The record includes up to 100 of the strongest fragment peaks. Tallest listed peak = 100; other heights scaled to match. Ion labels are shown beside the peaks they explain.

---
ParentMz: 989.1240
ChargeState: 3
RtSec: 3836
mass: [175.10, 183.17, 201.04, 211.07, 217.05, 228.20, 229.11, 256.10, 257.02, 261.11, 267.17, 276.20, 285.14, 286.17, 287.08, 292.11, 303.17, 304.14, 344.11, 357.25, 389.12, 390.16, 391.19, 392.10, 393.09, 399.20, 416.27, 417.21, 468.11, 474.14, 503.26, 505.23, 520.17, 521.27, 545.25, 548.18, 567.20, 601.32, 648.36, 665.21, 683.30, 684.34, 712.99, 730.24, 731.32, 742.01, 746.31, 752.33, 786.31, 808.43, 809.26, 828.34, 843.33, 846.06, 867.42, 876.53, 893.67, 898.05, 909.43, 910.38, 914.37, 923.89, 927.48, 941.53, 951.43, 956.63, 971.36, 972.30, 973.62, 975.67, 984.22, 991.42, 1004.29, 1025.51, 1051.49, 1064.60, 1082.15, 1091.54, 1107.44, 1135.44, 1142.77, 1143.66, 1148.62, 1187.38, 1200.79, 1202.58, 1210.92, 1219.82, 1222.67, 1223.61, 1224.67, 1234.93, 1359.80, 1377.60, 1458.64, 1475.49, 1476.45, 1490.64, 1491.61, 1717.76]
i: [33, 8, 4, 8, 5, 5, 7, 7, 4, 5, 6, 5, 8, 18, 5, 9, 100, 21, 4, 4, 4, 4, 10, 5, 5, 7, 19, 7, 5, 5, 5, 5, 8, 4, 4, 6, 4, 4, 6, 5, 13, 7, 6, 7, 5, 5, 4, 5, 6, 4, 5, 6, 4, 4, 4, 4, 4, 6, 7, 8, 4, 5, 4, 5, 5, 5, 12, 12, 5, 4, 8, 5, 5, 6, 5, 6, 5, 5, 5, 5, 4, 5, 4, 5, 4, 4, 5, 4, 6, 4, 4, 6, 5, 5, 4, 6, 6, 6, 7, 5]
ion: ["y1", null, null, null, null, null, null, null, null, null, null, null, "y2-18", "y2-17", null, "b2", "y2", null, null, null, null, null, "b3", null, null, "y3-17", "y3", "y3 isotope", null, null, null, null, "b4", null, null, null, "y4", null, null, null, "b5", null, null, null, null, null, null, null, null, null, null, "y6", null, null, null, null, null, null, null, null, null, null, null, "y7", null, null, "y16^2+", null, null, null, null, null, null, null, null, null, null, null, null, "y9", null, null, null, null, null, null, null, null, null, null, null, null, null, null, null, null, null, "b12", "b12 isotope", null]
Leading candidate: YKVEYPIMYSTDPENGHIFNC(triox)IQR - good, 90%
PTMs: trioxidation on C21
Calculated mass: 2964.3422 Da
Precursor mass error: +2.7 ppm
Intensity explained: 38%
Cleavages seen: 13 of 23
Organism: Homo sapiens

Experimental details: Species: Homo sapiens. Experimental condition: material: skeletal muscle biopsy; clinical group: healthy (no neuromuscular disorder); extract: whole tissue protein lysate, tryptic digest. Protease: trypsin. Instrument = Orbitrap Fusion Lumos; fragmentation = HCD. The fragment scans are low resolution (about ±0.5 m/z).